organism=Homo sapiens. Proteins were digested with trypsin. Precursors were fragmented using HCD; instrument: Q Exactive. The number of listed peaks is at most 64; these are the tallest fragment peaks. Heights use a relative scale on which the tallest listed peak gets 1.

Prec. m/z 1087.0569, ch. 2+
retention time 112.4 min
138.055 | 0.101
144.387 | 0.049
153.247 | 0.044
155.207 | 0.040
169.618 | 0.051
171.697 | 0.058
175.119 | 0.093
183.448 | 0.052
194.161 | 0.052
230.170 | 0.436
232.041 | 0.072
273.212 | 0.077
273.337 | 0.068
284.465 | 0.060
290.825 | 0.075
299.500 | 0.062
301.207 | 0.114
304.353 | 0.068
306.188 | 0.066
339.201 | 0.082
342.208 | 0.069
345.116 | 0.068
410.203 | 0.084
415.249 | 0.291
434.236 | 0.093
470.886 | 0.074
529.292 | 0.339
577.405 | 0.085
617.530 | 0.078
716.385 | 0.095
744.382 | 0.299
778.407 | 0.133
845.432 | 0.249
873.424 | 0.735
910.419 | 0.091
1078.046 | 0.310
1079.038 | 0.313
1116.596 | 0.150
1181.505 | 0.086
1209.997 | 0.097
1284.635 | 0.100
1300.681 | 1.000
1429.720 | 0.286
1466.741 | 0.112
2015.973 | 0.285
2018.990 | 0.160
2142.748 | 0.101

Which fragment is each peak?
175.119 [y1+], 434.236 [y4+], 778.407 [y8+], 1116.596 [y11+], 1300.681 [y13+], 1429.720 [y14+], 301.207 [b1+], 415.249 [b2+], 529.292 [b3+], 744.382 [b5+], 873.424 [b6+], 1466.741 [b12+], 273.212 [a1+], 716.385 [a5+], 845.432 [a6+], 1078.046 [precursor-H2O++], 339.201 [internal PQL], 410.203 [internal PSPQ], 230.170 [intact tag]

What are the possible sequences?
[TMT6plex]-ANNSQEPSPQLASSVASTR
How sure: confident

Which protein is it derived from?
PDZ and LIM domain protein 5 (PDLIM5, Q96HC4), residues 306 to 324.

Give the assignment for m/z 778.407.
The signal at m/z 778.407 is annotated y8+: the last 8 residues (ASSVASTR), charge 1+.